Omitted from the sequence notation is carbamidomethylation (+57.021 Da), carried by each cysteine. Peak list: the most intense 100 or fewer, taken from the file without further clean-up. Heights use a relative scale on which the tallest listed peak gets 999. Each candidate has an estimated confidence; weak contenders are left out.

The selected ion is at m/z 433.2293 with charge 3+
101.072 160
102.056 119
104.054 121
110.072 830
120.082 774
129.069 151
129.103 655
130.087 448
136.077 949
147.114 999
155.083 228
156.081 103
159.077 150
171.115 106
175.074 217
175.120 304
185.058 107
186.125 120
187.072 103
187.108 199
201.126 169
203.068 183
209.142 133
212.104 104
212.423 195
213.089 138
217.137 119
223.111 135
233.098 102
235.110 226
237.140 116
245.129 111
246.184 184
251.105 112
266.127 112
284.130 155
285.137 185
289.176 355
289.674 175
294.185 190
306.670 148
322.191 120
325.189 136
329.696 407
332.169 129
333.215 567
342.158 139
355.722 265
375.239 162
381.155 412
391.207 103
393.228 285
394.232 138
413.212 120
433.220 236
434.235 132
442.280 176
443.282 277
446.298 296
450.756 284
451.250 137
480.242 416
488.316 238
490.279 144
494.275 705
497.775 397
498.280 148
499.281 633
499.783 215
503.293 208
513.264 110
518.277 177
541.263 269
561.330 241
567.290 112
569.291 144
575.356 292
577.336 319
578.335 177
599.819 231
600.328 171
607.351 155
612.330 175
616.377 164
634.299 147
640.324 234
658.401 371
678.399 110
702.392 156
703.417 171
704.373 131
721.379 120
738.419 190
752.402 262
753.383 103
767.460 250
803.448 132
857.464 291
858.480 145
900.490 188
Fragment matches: [(147.114, "y(1)"), (246.184, "y(2)"), (333.215, "y(3)"), (577.336, "y(5)"), (289.176, "y(5) 2+"), (381.155, "b(3)"), (634.299, "b(6)"), (129.103, "y(1)-H2O"), (130.087, "y(1)-NH3"), (704.373, "y(7)-NH3"), (900.490, "y(9)-NH3"), (450.756, "y(9)-NH3 2+"), (101.072, "imm Q"), (110.072, "imm H"), (120.082, "imm F"), (289.674, "y(5) 2+ M+1"), (578.335, "y(5) M+1")]
Rank 1: DQHVPGSPFSVK, 99%
Precursor error: +15.3 ppm
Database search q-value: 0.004
Protein match: Filamin-A (FLNA, P21333)
Location: 2122-2133
Organism: Homo sapiens
Neutral mass: 1296.666 Da

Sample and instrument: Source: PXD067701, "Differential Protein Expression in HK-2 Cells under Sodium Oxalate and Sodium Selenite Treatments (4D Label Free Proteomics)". Sample organism: Homo sapiens. The sample: strain: HK-2; material: cells. The proteins underwent trypsin digestion. Fragmentation by HCD; spectra measured on Q Exactive.